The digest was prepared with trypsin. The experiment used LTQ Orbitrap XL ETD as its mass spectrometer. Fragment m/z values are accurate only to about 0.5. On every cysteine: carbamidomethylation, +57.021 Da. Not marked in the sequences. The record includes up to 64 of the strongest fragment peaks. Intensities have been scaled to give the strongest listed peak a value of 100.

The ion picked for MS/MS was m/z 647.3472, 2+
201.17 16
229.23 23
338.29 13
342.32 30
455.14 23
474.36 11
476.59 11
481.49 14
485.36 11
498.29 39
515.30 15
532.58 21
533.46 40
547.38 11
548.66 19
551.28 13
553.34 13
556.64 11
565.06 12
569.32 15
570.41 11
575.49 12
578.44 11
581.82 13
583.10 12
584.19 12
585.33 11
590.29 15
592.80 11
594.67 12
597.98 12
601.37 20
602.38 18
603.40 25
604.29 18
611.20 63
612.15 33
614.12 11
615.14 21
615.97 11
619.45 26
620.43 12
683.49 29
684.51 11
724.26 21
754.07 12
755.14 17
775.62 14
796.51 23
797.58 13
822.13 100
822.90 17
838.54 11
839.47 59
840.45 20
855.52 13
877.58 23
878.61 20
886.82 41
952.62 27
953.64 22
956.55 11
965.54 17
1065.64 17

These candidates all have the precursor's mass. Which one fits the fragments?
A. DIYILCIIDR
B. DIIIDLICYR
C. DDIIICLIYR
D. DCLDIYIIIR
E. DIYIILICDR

B
Matches (b and y ions) = 5 for A, 17 for B, 6 for C, 1 for D and 5 for E.

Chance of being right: 0.99
Labelled peaks:
611.20,y4
839.47,y6
533.46,y8(2+)
498.29,y3
612.15,y4+i
342.32,b3
683.49,b6
952.62,y7
796.51,b7
229.23,b2
840.45,y6+i
1065.64,y8
201.17,a2
797.58,b7+i
338.29,y2
956.55,b8
684.51,b6+i